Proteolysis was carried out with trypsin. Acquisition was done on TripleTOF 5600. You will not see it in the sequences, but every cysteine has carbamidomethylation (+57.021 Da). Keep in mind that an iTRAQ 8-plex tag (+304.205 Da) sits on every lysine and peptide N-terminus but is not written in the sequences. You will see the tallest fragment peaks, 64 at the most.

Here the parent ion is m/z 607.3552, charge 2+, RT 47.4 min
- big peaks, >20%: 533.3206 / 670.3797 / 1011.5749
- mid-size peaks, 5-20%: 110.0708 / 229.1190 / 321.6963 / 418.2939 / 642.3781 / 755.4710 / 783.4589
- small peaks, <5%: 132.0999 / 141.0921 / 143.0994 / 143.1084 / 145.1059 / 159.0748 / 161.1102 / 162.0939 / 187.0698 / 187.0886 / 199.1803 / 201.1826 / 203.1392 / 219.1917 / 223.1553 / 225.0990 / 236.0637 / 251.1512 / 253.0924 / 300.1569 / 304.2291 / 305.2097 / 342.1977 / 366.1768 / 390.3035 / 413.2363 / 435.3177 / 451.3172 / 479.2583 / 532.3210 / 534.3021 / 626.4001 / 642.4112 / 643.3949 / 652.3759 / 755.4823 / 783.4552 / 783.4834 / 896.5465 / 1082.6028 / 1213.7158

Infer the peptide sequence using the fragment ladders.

In neutral form, the 2+ precursor at m/z 607.3552 has a mass of 1212.696 Da.

The b ions, taken from the N-terminus, build up from a proton (1.007):
b1 418.2939: +417.2866 = L/I with the terminal +304.21
b2 533.3206: +115.0267 = D
b3 670.3797: +137.0591 = H
b4 783.4589: +113.0792 = L/I
b5 896.5465: +113.0876 = L/I
b6 1011.5749: +115.0284 = D
b7 1082.6028: +71.0279 = A
Taking water and the last b ion from MH+ leaves 113.09 = L/I

The spectrum is assigned to IDHILDAL, calculated mass 1212.702 Da. These steps cannot tell L from I.

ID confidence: almost certain
Identified fragments: 670.3797 b3 | 533.3206 b2 | 1011.5749 b6 | 110.0708 imm H | 783.4589 b4 | 642.3781 a3 | 418.2939 b1 | 755.4710 a4 | 229.1190 internal LD | 305.2097 intact tag | 203.1392 y2 | 366.1768 internal DHI | 896.5465 b5 | 253.0924 internal DH | 187.0698 internal DA | 1082.6028 b7 | 479.2583 internal DHIL | 342.1977 internal ILD | 300.1569 y3-H2O | 652.3759 b3-H2O | 390.3035 a1 | 132.0999 y1 | 225.0990 internal DH-CO | 223.1553 internal HI-CO | 251.1512 internal HI | 159.0748 internal DA-CO | 413.2363 y4-H2O